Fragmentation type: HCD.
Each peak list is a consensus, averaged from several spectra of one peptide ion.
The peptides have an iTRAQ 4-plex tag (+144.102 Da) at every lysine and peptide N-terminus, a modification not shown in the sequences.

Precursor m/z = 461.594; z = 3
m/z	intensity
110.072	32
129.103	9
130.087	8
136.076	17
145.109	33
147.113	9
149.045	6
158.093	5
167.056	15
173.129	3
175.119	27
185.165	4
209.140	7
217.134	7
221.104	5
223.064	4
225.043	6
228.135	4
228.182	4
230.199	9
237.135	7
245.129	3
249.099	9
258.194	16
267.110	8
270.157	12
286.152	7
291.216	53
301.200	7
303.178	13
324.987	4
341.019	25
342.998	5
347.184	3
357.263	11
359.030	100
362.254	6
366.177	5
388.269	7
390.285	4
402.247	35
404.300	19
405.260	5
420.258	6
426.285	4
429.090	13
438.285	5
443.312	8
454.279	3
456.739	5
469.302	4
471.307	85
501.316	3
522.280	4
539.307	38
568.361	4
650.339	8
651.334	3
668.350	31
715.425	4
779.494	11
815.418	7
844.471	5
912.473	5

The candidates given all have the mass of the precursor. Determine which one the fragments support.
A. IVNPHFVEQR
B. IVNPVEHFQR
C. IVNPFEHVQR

C, that is, IVNPFEHVQR. Counting the matched b and y ions gives 9 for A, 9 for B and 15 for C.

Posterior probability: 0.99
Annotated peaks: b3 at 471.307, y4 at 539.307, y3 at 402.247, cleaved tag at 145.109, immonium H at 110.072, y5 at 668.350, y1 at 175.119, b1 at 258.194, y2 at 303.178, y4^2 at 270.157, b2 at 357.263, internal EH-18 at 249.099, a1 at 230.199, y5-18 at 650.339, internal EH at 267.110, a3 at 443.312, internal HV-28 at 209.140, y2-17 at 286.152, internal PF-28 at 217.134, y6 at 815.418, internal HV at 237.135, y1-17 at 158.093, b6 at 844.471, internal EHV at 366.177, y7^2 at 456.739, y7 at 912.473, internal VQ at 228.135, y4-17 at 522.280, b4 at 568.361, b5 at 715.425, b3-17 at 454.279, internal PF at 245.129, y5-18+i at 651.334